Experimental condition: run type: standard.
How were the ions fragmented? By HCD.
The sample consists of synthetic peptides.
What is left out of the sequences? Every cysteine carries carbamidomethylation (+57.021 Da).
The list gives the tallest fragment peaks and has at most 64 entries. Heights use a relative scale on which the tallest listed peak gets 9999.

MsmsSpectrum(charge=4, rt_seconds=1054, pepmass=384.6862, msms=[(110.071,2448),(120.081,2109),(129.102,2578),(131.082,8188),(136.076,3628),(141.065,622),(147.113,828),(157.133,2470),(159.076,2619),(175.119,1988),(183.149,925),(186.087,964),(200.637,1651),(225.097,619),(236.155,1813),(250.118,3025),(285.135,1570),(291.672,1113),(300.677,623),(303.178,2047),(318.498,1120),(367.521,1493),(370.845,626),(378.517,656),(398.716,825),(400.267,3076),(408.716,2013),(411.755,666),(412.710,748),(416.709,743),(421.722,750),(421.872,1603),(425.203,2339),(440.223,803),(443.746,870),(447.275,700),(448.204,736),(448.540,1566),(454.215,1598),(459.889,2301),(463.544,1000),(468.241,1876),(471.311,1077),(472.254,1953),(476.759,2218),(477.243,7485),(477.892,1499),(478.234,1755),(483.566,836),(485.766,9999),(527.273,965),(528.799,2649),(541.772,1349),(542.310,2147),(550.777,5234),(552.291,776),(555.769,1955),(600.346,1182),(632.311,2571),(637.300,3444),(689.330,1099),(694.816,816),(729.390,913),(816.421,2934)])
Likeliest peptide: SANYFHSEEAPKR [confident, 99%]
Theoretical neutral mass: 1534.7165 Da; Error: -0.5 ppm; Backbone bonds with an ion: 11 of 12; Neutral mass: 1534.716 Da
Ions assigned: 110.071 is imm(H), 120.081 is imm(F), 131.082 is a2, 136.076 is imm(Y), 141.065 is b2-H2O, 159.076 is b2, 175.119 is y1, 186.087 is AN internal, 200.637 is y3^2, 225.097 is HS internal, 236.155 is y4^2, 285.135 is FH internal, 291.672 is y5-H2O^2, 300.677 is y5^2, 318.498 is y8^3, 367.521 is y9^3, 400.267 is y3, 408.716 is y7^2, 421.872 is y10^3, 459.889 is y11^3, 468.241 is y8-H2O^2, 477.243 is y8^2, 483.566 is y12^3, 541.772 is y9-H2O^2, 550.777 is y9^2, 600.346 is y5, 632.311 is y10^2, 689.330 is y11^2, 729.390 is y6, 816.421 is y7